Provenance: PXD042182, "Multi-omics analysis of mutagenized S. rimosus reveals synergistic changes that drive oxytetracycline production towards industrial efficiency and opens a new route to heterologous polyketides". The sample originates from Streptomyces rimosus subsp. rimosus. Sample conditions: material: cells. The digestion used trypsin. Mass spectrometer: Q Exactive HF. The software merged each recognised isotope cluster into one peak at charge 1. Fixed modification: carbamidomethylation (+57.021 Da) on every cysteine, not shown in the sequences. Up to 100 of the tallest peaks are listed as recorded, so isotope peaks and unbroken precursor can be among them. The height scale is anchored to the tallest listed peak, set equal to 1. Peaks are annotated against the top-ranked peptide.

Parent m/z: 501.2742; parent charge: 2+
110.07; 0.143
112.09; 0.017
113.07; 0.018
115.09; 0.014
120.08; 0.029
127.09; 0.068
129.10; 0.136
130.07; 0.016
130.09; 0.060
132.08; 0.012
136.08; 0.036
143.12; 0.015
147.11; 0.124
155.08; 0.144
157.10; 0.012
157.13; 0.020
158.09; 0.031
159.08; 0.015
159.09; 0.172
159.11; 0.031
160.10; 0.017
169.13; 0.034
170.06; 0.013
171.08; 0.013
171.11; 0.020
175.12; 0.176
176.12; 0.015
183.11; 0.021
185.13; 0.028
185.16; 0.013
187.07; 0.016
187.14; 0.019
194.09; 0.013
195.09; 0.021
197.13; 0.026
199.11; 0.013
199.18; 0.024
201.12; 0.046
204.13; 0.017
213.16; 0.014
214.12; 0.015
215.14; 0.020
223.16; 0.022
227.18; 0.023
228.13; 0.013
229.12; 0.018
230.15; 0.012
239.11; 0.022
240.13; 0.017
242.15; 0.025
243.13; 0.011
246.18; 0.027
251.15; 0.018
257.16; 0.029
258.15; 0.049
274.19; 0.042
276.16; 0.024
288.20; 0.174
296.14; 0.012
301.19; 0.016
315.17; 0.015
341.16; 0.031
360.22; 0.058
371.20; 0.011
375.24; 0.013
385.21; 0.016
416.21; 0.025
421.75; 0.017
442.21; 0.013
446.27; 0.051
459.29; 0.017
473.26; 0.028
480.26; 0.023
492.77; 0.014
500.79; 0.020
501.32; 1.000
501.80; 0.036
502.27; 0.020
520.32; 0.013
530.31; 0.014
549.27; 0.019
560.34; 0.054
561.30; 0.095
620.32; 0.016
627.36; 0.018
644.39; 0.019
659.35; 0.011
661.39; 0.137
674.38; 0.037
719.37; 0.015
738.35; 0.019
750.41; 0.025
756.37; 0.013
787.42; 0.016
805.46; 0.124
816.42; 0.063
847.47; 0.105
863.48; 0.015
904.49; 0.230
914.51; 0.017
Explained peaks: 147.11 = y1, 246.18 = y2, 360.22 = y3, 459.29 = y4, 230.15 = y4++, 560.34 = y5, 661.39 = y6, 847.47 = y7, 904.49 = y8, 155.08 = b2, 341.16 = b3, 442.21 = b4, 756.37 = b7, 129.10 = y1-H2O, 130.09 = y1-NH3, 127.09 = a2, 315.17 = internal TVN, 416.21 = internal TTVN, 159.09 = imm. W, 160.10 = imm. W M+1
Assignment: PGWTTVNVK
Match probability: 0.99
PTMs: none
Chemical formula: C46H72N12O13
Precursor mass error: -0.3 ppm
Bond coverage: 8 of 8
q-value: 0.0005
Residues whose order the peaks leave open: none